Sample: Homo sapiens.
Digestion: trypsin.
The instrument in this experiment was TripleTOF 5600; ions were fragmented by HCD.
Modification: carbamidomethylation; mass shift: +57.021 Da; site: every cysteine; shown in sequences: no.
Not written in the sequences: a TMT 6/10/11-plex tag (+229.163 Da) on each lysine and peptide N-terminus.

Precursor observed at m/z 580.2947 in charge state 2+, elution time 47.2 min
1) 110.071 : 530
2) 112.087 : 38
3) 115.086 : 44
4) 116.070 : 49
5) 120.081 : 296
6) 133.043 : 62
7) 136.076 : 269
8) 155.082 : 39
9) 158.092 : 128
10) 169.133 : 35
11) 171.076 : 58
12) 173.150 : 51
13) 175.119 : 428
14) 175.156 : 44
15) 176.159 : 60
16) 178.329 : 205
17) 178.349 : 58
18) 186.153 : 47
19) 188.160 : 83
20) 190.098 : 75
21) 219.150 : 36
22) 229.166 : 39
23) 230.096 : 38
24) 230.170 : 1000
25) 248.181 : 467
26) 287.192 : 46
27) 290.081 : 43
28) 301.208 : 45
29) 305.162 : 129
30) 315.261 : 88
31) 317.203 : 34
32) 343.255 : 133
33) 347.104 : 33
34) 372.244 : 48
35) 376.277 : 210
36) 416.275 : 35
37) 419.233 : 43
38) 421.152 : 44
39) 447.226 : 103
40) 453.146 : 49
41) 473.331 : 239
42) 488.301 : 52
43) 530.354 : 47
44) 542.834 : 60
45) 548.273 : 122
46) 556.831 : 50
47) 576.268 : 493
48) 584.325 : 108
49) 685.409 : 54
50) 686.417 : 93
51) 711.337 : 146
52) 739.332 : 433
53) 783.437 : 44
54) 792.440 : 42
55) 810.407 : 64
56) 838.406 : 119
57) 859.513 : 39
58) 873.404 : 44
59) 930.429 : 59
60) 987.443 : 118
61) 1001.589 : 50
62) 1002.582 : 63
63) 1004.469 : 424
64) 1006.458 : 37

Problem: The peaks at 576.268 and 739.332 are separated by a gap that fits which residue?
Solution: A gap of 163.064 fits tyrosine (Y), residue mass 163.063.

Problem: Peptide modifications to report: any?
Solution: Modifications to report: none.

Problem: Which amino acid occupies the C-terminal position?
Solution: Arginine, symbol R.

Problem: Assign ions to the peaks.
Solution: 175.119 [y1 +R]; 584.325 [y4 +YVF]; 873.404 [y6 +CE]; 287.192 [b1 +G]; 447.226 [b2 +C]; 576.268 [b3 +E]; 739.332 [b4 +Y]; 838.406 [b5 +V]; 158.092 [y1-NH3]; 305.162 [y2-NH3]; 419.233 [a2]; 548.273 [a3]; 711.337 [a4]; 810.407 [a5]; 453.146 [int(CEY)]; 112.087 [imm(R-NH3)]; 120.081 [imm(F)]; 133.043 [imm(C(cam))]; 136.076 [imm(Y)]; 230.170 [cleaved tag]

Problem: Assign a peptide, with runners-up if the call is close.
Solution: GCEYVFR
Confidence: very high, 99%